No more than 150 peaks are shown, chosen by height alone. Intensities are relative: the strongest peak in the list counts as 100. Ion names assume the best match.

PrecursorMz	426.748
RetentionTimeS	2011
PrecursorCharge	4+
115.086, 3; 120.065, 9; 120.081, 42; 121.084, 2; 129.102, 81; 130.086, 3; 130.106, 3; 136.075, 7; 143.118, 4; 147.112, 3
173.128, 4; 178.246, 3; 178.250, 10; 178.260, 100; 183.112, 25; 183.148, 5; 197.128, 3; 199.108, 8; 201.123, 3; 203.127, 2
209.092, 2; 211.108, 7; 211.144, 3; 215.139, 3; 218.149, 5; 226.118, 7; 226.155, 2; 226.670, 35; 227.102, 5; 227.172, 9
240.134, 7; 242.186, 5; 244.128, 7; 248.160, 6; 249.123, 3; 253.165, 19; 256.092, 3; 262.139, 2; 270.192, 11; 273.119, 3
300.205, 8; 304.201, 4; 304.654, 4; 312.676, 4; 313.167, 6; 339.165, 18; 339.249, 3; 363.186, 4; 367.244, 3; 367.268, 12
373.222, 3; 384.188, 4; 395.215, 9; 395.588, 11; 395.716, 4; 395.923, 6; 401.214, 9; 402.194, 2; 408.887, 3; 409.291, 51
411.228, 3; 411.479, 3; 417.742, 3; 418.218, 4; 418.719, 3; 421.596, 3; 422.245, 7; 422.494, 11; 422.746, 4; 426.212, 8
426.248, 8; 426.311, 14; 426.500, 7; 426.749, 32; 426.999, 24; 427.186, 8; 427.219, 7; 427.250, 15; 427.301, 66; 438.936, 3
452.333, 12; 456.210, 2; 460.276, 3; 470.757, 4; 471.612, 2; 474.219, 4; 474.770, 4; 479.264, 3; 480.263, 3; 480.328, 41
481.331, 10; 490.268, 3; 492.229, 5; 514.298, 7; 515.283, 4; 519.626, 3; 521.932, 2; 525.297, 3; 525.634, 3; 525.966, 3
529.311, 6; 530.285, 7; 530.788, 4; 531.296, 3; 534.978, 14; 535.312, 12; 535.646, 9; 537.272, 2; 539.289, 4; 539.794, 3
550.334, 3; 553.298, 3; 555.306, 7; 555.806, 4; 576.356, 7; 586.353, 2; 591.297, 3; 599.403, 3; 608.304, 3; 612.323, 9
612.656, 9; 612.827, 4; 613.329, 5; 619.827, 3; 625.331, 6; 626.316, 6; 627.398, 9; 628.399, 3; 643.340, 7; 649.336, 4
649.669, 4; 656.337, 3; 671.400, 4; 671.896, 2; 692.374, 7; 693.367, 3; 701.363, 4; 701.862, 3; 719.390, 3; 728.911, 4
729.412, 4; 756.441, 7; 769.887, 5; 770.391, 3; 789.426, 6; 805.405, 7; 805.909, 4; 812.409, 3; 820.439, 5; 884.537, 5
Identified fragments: 120.065 [y1 +T]; 248.160 [y2 +K]; 363.186 [y3 +D]; 492.229 [y4 +E]; 820.439 [y7 +KSL]; 474.770 [y8++ +K]; 539.289 [y9++ +E]; 408.887 [y10+++ +F]; 270.192 [b2 +LR]; 367.244 [b3 +P]; 480.328 [b4 +L]; 627.398 [b5 +F]; 756.441 [b6 +E]; 884.537 [b7 +K]; 550.334 [b9++ +KS]; 671.400 [b11++ +LE]; 728.911 [b12++ +D]; 474.219 [y4-H2O]; 530.285 [y9-H2O++]; 253.165 [b2-NH3]; 339.249 [a3]; 452.333 [a4]; 599.403 [a5]; 422.245 [parent-H2O++++]; 422.494 [parent-NH3++++]; 426.749 [parent++++]; 120.081 [immonium F]; 121.084 [immonium F isotope]; 422.746 [parent-NH3++++ isotope]; 426.999 [parent++++ isotope]; 427.250 [parent++++ 2nd isotope]; 481.331 [b4 isotope]; 530.788 [y9-H2O++ isotope]; 539.794 [y9++ isotope]; 628.399 [b5 isotope]; 671.896 [b11++ isotope]; 729.412 [b12++ isotope]
Matches:
1. LRPLFEKKSLEDKT - 99%
Chemical formula: C77H130N20O23; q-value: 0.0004; Protein: Prothrombin (F2, P00734); Protein positions: 338-351; Taxon: Homo sapiens; Observed mass: 1702.963 Da

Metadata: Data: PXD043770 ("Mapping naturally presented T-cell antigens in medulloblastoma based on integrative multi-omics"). In terms of species, the sample is from Homo sapiens. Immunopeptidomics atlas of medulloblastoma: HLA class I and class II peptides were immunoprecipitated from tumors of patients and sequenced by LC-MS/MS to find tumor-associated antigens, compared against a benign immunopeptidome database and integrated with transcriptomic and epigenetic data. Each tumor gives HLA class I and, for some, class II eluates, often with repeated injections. Sample conditions: material: brain tumor tissue; clinical group: medulloblastoma; extract: HLA class II immunoprecipitation (Tü39 and L243). Measurement was carried out with no protease digestion. Instrument and fragmentation method: Orbitrap Fusion Lumos, HCD.